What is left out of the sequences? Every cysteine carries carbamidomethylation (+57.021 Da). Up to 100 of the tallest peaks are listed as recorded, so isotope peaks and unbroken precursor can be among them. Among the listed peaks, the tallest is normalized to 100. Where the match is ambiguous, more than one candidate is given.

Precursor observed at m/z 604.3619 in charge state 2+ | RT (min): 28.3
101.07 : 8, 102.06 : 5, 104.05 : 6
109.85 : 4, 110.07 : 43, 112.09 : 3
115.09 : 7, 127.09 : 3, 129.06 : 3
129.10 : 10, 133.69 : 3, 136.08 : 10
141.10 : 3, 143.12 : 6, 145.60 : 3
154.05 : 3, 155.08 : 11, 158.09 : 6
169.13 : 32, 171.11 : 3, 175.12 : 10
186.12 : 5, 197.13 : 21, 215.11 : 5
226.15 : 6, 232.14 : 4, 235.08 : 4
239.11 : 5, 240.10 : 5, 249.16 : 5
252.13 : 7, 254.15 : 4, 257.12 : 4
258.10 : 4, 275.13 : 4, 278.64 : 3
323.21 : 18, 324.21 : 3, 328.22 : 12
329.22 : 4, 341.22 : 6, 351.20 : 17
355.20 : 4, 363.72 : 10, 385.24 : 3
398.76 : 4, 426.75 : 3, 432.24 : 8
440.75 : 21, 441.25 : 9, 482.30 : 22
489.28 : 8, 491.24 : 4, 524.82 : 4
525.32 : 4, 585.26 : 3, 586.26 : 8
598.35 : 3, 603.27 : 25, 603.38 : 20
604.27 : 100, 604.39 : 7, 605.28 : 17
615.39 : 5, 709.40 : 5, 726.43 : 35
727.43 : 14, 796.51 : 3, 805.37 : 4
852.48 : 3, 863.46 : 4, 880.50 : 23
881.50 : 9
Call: unidentified
Observed mass: 1206.709 Da

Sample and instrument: Protease for the digest: trypsin. Fragment spectra were generated by HCD and measured on Q Exactive HF.